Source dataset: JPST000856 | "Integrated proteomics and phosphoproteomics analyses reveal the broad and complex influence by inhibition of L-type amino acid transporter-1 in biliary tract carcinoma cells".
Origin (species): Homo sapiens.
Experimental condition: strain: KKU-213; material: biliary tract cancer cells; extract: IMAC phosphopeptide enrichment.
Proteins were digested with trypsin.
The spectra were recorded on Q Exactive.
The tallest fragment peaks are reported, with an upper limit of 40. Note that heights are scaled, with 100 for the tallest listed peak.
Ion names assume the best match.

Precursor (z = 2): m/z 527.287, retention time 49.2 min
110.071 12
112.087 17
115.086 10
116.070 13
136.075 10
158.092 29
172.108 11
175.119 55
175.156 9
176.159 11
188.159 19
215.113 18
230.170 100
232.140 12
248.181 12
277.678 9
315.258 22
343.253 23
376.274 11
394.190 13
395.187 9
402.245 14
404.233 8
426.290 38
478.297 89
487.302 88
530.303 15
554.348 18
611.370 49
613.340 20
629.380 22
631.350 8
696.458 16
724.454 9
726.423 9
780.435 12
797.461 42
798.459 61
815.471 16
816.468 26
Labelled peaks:
112.087 immonium R-NH3
158.092 y1-NH3
175.119 y1
215.113 y2-NH3
230.170 whole tag
232.140 y2
315.258 a1
343.253 b1
402.245 y4
426.290 b2-H3PO4
478.297 prec-H3PO4(2+)
530.303 y5
554.348 b3-H3PO4
611.370 b4-H3PO4
613.340 y6-H3PO4
724.454 b5-H3PO4
Match: (+229.16)-LT(+79.97)QGIGR
Estimated confidence: 99%
PTMs: a TMT 6/10/11-plex tag on the N-terminus and phosphorylation on T2 | Molecular formula: C39[13C]4H78N12[15N]O15P | Calculated monoisotopic mass: 1052.5583 Da | Matched intensity: 54% | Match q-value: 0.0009 | Neutral mass: 1052.559 Da | Residues whose order the peaks leave open: G4-I5